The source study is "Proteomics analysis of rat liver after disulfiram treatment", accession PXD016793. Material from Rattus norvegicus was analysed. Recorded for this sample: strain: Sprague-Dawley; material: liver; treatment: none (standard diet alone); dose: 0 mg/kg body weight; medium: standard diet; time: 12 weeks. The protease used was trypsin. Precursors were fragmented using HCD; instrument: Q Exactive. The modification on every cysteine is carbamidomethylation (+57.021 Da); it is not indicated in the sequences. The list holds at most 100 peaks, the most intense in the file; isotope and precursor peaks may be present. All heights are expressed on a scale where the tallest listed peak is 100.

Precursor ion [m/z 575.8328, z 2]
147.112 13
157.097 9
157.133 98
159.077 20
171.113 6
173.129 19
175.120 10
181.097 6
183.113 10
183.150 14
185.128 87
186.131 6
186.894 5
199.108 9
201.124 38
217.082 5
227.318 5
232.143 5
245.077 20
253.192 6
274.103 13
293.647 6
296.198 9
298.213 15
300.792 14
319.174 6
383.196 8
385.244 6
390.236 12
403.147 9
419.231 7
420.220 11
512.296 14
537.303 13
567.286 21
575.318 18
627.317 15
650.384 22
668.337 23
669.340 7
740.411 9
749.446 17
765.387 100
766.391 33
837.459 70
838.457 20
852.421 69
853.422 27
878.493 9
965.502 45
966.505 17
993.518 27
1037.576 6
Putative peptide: ISIPLDSHLR (confidence 0.99)
Modified residues: none | Elemental formula: C51H87N15O15 | Error: +0.4 ppm | Intensity explained: 21% | Observed mass: 1149.651 Da
Peak assignments: a2 (173.129) | y1 (175.120) | b2-H2O (183.113) | b2 (201.124) | b3-H2O (296.198) | y7++ (419.231) | y4 (512.296) | y5 (627.317) | y6 (740.411) | y7 (837.459) | y7 M+1 (838.457) | y9 (1037.576)
Likely also present: SADEVLFSGVK/2 at m/z 576.30, with y1 (147.112) | b2 (159.077) | b3 (274.103) | y4 (390.236) | b4 (403.147) | y5 (537.303) | y6 (650.384)